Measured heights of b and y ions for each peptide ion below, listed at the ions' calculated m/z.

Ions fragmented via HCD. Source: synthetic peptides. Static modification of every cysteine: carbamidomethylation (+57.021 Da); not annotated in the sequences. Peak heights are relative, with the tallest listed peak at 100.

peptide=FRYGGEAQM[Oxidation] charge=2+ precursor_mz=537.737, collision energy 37
166.0532 73 y(1)
294.1118 4 y(2)
304.1768 12 b(2)
355.6665 2 b(6)++
365.1489 2 y(3)
391.1850 1 b(7)++
467.2401 2 b(3)
524.2616 3 b(4)
581.2831 12 b(5)
710.3256 100 b(6)
781.3628 38 b(7)
909.4213 28 b(8)

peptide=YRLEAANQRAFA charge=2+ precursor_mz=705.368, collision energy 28
237.1234 20 y(2)
320.1717 29 b(2)
551.7913 83 b(9)++
562.2984 58 b(4)
587.3098 44 b(10)++
660.8440 70 b(11)++
777.4002 28 y(7)
848.4373 78 y(8)
977.4799 30 y(9)
1090.5640 100 y(10)

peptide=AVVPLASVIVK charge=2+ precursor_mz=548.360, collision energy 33
147.1128 4 y(1)
171.1128 58 b(2)
246.1812 4 y(2)
270.1812 11 b(3)
359.2653 5 y(3)
365.2471 1 y(7)++
367.2340 1 b(4)
413.7735 91 y(8)++
458.3337 2 y(4)
463.3077 8 y(9)++
545.3657 6 y(5)
616.4028 31 y(6)
729.4869 21 y(7)
826.5397 100 y(8)
925.6081 8 y(9)

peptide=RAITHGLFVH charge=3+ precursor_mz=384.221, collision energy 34
156.0768 100 y(1)
201.6104 1 y(3)++
228.1455 7 b(2)
255.1452 12 y(2)
258.1525 1 y(4)++
290.1717 29 b(5)++
318.6824 66 b(6)++
341.2296 9 b(3)
355.1927 3 y(6)++
375.2245 13 b(7)++
402.2136 3 y(3)
405.7165 1 y(7)++
442.2773 18 b(4)
448.7587 2 b(8)++
497.7771 1 y(9)++
498.2929 1 b(9)++
515.2977 1 y(4)
572.3191 3 y(5)
579.3362 1 b(5)
636.3576 4 b(6)
709.3780 1 y(6)
749.4417 2 b(7)
810.4257 1 y(7)
896.5101 1 b(8)

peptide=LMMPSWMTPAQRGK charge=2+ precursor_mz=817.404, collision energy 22
245.1318 20 b(2)
376.1723 6 b(3)
629.8217 100 y(11)++
656.3839 10 y(6)
695.3419 41 y(12)++
746.3364 10 b(6)
757.4315 9 y(7)
760.8622 6 y(13)++
877.3769 5 b(7)
888.4720 13 y(8)
978.4246 5 b(8)
1161.5834 5 y(10)
1258.6361 26 y(11)

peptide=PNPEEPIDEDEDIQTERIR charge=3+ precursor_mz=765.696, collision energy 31
175.1190 7 y(1)
212.1030 65 b(2)
222.6557 1 y(3)++
288.2030 2 y(2)
438.1983 4 b(4)
444.3041 4 y(3)
458.2722 12 y(7)++
515.7856 2 y(8)++
567.2409 4 b(5)
580.3069 12 y(9)++
637.8204 6 y(10)++
674.3944 1 y(5)
702.3417 24 y(11)++
759.8552 14 y(12)++
802.4530 2 y(6)
816.3972 8 y(13)++
864.9236 100 y(14)++
915.5370 12 y(7)
929.4449 26 y(15)++
993.9662 12 y(16)++
1030.5640 2 y(8)
1042.4926 96 y(17)++
1099.5140 5 y(18)++
1159.6066 5 y(9)
1403.6761 2 y(11)

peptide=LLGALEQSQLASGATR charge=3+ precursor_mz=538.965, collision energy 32
175.1190 11 y(1)
227.1754 29 b(2)
284.1969 7 b(3)
355.2340 19 b(4)
404.2252 35 y(4)
468.3181 16 b(5)
491.2572 83 y(5)
562.2944 100 y(6)
597.3607 11 b(6)
675.3784 56 y(7)
725.4192 9 b(7)
803.4370 14 y(8)
812.4512 6 b(8)
890.4690 16 y(9)
940.5098 22 b(9)
1018.5276 7 y(10)
1147.5702 7 y(11)

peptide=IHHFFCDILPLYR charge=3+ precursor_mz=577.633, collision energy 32
175.1190 6 y(1)
251.1503 3 b(2)
274.6632 20 y(4)++
331.2052 2 y(5)++
338.1823 4 y(2)
341.6766 2 b(5)++
388.2092 8 b(3)
421.6920 4 b(6)++
451.2664 7 y(3)
479.2054 50 b(7)++
535.2776 5 b(4)
535.7474 13 b(8)++
548.3191 100 y(4)
592.2895 2 b(9)++
661.4032 25 y(5)
682.3460 6 b(5)
740.8739 1 y(11)++
774.4872 7 y(6)
842.3766 2 b(6)
889.5142 8 y(7)
957.4036 26 b(7)
1049.5448 2 y(8)
1070.4877 13 b(8)
1183.5717 2 b(9)

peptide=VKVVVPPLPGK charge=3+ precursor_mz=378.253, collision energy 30
147.1128 9 y(1)
151.0972 2 y(3)++
204.1343 16 y(2)
228.1707 6 b(2)
256.1656 14 y(5)++
263.1916 1 b(5)++
301.1870 100 y(3)
304.6920 32 y(6)++
311.7180 8 b(6)++
327.2391 14 b(3)
414.2711 8 y(4)
426.3075 22 b(4)
453.2946 1 y(9)++
511.3239 27 y(5)
525.3759 16 b(5)
608.3766 22 y(6)
622.4286 5 b(6)

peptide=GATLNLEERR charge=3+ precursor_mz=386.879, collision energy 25
129.0659 9 b(2)
166.1137 2 y(2)++
175.1190 3 y(1)
230.1135 3 b(3)
230.6350 7 y(3)++
295.1562 1 y(4)++
331.2201 4 y(2)
343.1976 1 b(4)
351.6983 5 y(5)++
408.7198 50 y(6)++
460.2627 1 y(3)
465.2618 48 y(7)++
492.7591 1 b(9)++
515.7856 100 y(8)++
589.3052 1 y(4)
702.3893 1 y(5)
816.4323 1 y(6)

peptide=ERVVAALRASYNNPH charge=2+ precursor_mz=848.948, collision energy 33
156.0768 24 y(1)
253.1295 67 y(2)
286.1510 25 b(2)
367.1725 3 y(3)
385.2194 8 b(3)
481.2154 5 y(4)
484.2878 5 b(4)
555.3250 3 b(5)
607.3073 3 y(11)++
626.3621 4 b(6)
644.2787 4 y(5)
656.8415 3 y(12)++
665.8649 13 b(12)++
706.3757 5 y(13)++
722.8864 51 b(13)++
731.3107 5 y(6)
739.4461 6 b(7)
771.4128 40 b(14)++
784.4262 100 y(14)++
802.3478 8 y(7)
895.5472 3 b(8)
958.4490 3 y(8)
1142.5702 8 y(10)
1213.6073 10 y(11)
1216.6797 3 b(11)
1312.6757 10 y(12)
1411.7440 23 y(13)

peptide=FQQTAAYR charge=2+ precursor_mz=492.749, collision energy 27
175.1190 4 y(1)
240.6319 1 y(4)++
276.1343 45 b(2)
291.1557 1 y(5)++
338.1823 6 y(2)
355.1850 1 y(6)++
404.1928 6 b(3)
409.2194 10 y(3)
419.2143 6 y(7)++
480.2565 13 y(4)
505.2405 1 b(4)
576.2776 1 b(5)
581.3042 34 y(5)
647.3148 1 b(6)
709.3628 100 y(6)
837.4213 4 y(7)